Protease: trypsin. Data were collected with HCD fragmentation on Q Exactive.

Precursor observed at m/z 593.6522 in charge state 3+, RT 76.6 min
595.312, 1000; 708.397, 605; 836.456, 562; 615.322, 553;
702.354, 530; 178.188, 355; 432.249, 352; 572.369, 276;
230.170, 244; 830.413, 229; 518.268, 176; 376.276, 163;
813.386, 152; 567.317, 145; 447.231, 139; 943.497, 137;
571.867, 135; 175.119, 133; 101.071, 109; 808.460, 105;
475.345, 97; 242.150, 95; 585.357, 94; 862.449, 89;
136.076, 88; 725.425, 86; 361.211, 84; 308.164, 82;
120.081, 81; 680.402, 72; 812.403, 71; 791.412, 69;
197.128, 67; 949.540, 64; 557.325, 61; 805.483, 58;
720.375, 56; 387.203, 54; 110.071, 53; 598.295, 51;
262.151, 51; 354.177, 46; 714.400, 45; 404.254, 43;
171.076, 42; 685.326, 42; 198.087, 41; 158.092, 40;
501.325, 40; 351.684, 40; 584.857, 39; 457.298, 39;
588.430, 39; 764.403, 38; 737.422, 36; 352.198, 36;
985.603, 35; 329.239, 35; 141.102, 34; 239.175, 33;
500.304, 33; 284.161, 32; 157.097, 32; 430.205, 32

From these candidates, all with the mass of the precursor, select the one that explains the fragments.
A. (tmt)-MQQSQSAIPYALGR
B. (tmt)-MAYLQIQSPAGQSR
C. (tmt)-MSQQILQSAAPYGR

Pick B, (tmt)-MAYLQIQSPAGQSR. Ion types: b and y; matched: 2 for A, 16 for B and 2 for C.

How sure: 99%
Assigned peaks: 101.071 [Imm-Q] | 136.076 [Imm-Y] | 158.092 [y1-NH3] | 175.119 [y1] | 230.170 [cleaved tag] | 242.150 [int(LQ)] | 262.151 [y2] | 308.164 [y6²⁺] | 351.684 [y7²⁺] | 354.177 [int(PAGQ)] | 361.211 [b1] | 404.254 [a2] | 430.205 [y4-NH3] | 432.249 [b2] | 447.231 [y4] | 518.268 [y5] | 567.317 [a3] | 595.312 [b3] | 598.295 [y6-NH3] | 615.322 [y6] | 680.402 [a4] | 685.326 [y7-NH3] | 702.354 [y7] | 708.397 [b4] | 808.460 [a5] | 812.403 [y8-H2O] | 813.386 [y8-NH3] | 830.413 [y8] | 836.456 [b5] | 943.497 [y9] | 949.540 [b6]